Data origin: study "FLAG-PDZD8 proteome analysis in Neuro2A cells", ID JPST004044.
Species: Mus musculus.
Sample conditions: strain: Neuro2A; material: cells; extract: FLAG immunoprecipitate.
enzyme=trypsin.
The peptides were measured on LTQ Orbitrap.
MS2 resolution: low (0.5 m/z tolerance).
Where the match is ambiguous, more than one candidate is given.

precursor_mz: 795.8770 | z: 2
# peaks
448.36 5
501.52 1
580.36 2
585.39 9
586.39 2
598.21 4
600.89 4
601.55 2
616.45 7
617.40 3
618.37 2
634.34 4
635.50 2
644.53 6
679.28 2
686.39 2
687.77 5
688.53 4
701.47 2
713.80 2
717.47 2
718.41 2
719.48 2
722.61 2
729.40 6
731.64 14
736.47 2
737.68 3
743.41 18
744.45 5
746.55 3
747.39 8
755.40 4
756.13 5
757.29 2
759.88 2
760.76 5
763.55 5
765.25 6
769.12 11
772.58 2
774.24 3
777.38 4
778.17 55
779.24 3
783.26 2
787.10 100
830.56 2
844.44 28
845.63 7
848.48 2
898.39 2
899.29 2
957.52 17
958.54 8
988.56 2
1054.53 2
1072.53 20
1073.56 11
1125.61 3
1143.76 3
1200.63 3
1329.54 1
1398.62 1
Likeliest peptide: ESSSKDITGTHWSR, probability 99%
Mods: none; Theoretical neutral mass: 1589.7434 Da; Mass error: -2.5 ppm; Intensity explained: 63%; Bond coverage: 10 of 13; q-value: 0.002; Protein's organism: Mus musculus; Order not fixed by the main ion series: W12-R14
Matched peaks: 448.36 y3, 585.39 y4, 586.39 y4 isotope, 600.89 y10 2+, 634.34 b6, 635.50 b6 isotope, 644.53 y11 2+, 686.39 y5, 719.48 a7, 729.40 b7-H2O, 731.64 y13 2+, 743.41 y6, 744.45 y6 isotope, 747.39 b7, 787.10 precursor-H2O 2+, 844.44 y7, 845.63 y7 isotope, 848.48 b8, 957.52 y8, 958.54 y8 isotope, 988.56 b10-H2O, 1072.53 y9, 1073.56 y9 isotope, 1125.61 b11-H2O, 1200.63 y10